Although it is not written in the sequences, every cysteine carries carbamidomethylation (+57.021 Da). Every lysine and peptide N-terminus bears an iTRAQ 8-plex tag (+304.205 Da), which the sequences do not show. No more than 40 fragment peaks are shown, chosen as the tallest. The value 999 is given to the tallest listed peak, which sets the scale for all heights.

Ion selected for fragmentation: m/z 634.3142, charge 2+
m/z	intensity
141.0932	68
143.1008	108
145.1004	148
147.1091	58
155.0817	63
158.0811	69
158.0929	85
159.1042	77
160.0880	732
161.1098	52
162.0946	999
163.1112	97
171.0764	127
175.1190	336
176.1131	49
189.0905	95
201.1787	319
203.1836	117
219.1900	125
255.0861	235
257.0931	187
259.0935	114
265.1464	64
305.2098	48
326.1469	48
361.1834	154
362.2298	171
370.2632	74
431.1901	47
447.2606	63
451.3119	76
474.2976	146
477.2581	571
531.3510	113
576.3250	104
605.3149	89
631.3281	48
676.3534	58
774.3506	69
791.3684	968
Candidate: GDPGFEGER
Confidence: firm, 99%
Modifications: only the fixed ones | Elemental formula: C47[13C]7H82N15[15N]O19 | Monoisotopic mass: 1266.6147 Da | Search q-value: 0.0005 | Stretches of unproven order: P3-G4, F5-E6, G7-E8
Identified fragments:
* 175.1190 = y1
* 361.1834 = y3
* 791.3684 = y7
* 362.2298 = b1
* 477.2581 = b2
* 631.3281 = b4
* 158.0929 = y1-NH3
* 774.3506 = y7-NH3
* 431.1901 = PGFE internal
* 305.2098 = intact tag

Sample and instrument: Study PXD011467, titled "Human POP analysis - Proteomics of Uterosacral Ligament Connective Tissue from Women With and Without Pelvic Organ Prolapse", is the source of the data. Sample: Homo sapiens. Sample conditions: material: uterosacral ligament connective tissue. Proteins were proteolysed with trypsin. Acquisition instrument: Q Exactive.